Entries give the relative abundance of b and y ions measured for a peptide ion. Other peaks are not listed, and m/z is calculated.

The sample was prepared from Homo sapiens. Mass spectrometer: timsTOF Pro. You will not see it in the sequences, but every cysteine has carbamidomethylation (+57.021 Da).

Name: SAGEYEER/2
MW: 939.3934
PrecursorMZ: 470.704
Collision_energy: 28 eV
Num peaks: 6
304.1616 39 y2
433.2041 40 y3
596.2675 100 y4
725.3101 47 y5
782.3315 99 y6
853.3687 42 y7

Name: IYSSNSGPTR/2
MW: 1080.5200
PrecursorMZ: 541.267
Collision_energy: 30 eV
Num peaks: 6
430.2408 86 y4
517.2729 60 y5
718.3478 47 y7
805.3799 100 y8
806.3679 38 b8
968.4432 30 y9

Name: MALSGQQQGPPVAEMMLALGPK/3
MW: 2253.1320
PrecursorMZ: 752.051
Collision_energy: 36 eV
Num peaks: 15
316.1689 38 b3
485.3082 30 y5
495.2616 91 y9^2
580.3143 100 y11^2
598.3923 39 y6
628.8407 50 y12^2
677.3671 85 y13^2
729.4327 60 y7
860.4733 53 y8
901.4196 12 b9
926.4764 33 y18^2
989.5158 41 y9
998.4724 25 b10
1060.5530 30 y10
1095.5251 33 b11

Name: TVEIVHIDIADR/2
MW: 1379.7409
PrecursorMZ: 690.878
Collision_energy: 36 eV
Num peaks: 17
201.1234 16 b2
330.1660 53 b3
361.1830 13 y3
443.2500 39 b4
474.2671 13 y4
542.3184 12 b5
589.2940 35 y5
679.3774 27 b6
702.3781 62 y6
792.4614 10 b7
839.4370 100 y7
907.4883 20 b8
938.5054 65 y8
1020.5724 8 b9
1051.5895 16 y9
1180.6321 8 y10
1206.6365 9 b11